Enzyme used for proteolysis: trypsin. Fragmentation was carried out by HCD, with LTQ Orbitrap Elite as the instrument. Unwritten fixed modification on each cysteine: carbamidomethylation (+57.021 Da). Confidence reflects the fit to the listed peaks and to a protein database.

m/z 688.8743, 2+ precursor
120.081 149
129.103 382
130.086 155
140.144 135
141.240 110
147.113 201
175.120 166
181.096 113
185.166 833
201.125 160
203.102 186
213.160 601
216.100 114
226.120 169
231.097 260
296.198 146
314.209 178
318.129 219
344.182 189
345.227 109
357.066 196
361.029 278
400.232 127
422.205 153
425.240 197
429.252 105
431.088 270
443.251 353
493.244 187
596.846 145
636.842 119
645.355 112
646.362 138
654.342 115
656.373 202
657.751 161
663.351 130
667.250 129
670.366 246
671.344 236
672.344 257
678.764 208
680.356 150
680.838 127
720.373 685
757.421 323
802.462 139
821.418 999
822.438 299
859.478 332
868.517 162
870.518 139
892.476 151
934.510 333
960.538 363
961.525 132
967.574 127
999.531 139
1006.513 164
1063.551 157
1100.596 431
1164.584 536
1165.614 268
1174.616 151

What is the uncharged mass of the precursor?
M = (m/z − 1.00728) × 2 = 1375.734 Da.

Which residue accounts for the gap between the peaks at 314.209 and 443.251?
Here the gap is 129.042, a match for glutamine (Q) with deamidation with its residue mass of 129.043.

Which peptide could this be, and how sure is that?
VITQ(deam)LTGGLAGM(ox)AK, confident, 99%

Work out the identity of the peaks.
| m/z | ion |
|---|---|
| 129.10 | y1-H2O+ |
| 130.09 | y1-NH3+ |
| 147.11 | y1+ |
| 185.17 | a2+ |
| 201.13 | y2-NH3+ |
| 203.10 | internal TQ(deam)-CO |
| 213.16 | b2+ |
| 216.10 | internal TGG |
| 231.10 | internal TQ(deam) |
| 296.20 | b3-H2O+ |
| 314.21 | b3+ |
| 344.18 | internal ITQ(deam) |
| 422.21 | y4+ |
| 425.24 | b4-H2O+ |
| 443.25 | b4+ |
| 493.24 | y5+ |
| 656.37 | y8-CH4SO+ |
| 663.35 | y7+ |
| 680.36 | parent-NH3++ |
| 720.37 | y8+ |
| 757.42 | y9-CH4SO+ |
| 821.42 | y9+ |
| 934.51 | y10+ |
| 1063.55 | y11+ |
| 1100.60 | y12-CH4SO+ |
| 1164.58 | y12+ |

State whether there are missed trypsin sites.
No missed cleavages.

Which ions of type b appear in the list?
b2, b3 and b4.